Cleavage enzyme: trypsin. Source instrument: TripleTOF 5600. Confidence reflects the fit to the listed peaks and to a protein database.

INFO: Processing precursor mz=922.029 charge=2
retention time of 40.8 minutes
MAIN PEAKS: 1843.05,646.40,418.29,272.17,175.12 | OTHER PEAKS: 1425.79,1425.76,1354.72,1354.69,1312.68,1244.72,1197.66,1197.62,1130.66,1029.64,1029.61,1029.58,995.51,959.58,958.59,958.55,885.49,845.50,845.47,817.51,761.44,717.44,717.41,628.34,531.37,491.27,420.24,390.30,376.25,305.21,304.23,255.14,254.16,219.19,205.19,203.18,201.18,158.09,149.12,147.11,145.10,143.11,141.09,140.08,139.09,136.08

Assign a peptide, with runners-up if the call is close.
{"[+304.2054]-LLDAQLATGGIVDPR": 0.99}

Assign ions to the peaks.
175.12 is y1 | 272.17 is y2 | 885.49 is y9 | 1197.66 is y12 | 1312.68 is y13 | 1425.76 is y14 | 418.29 is b1 | 531.37 is b2 | 646.40 is b3 | 717.44 is b4 | 845.50 is b5 | 958.59 is b6 | 1029.61 is b7 | 1130.66 is b8 | 1244.72 is b10 | 158.09 is y1-NH3 | 254.16 is y2-H2O | 255.14 is y2-NH3 | 491.27 is y10-NH3^2+ | 390.30 is a1 | 1843.05 is parent | 305.21 is intact tag

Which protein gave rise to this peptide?
Plectin (PYGM, A0ABI7VTX6), residues 4185 to 4199.

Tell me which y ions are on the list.
y1, y2, y9, y12, y13 and y14.

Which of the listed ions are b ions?
b1, b2, b3, b4, b5, b6, b7, b8 and b10.